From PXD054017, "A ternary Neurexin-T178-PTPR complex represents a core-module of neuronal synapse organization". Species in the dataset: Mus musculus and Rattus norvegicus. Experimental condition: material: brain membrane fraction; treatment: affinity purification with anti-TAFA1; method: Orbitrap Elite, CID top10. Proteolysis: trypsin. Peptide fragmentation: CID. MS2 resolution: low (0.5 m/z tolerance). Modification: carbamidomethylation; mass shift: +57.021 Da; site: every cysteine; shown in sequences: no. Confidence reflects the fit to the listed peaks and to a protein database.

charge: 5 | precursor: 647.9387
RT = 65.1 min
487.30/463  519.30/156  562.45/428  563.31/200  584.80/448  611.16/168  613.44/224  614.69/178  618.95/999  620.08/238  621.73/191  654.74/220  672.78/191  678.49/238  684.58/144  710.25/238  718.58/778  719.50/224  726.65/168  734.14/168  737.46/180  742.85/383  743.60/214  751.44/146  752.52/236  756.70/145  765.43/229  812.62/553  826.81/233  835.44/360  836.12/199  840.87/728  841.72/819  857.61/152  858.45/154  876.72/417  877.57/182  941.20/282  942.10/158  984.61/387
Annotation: 487.30 y4, 562.45 y10^2, 618.95 y11^2, 718.58 y13^2, 812.62 y15^2, 840.87 y16^2, 876.72 y17^2, 584.80 y17^3, 941.20 y18^2, 678.49 b13^2, 742.85 b14^2, 835.44 b17^2 or y24^3
Potential peptides:
1) VLSVCSSNKPAIVEAGGMQALGLHLTDPSQR 0.90
Modifications: only the fixed ones; Elemental formula: C137H231N41O45S2; Calculated mass: 3234.6489 Da; Matched intensity: 50%; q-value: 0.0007; Precursor neutral mass: 3234.657 Da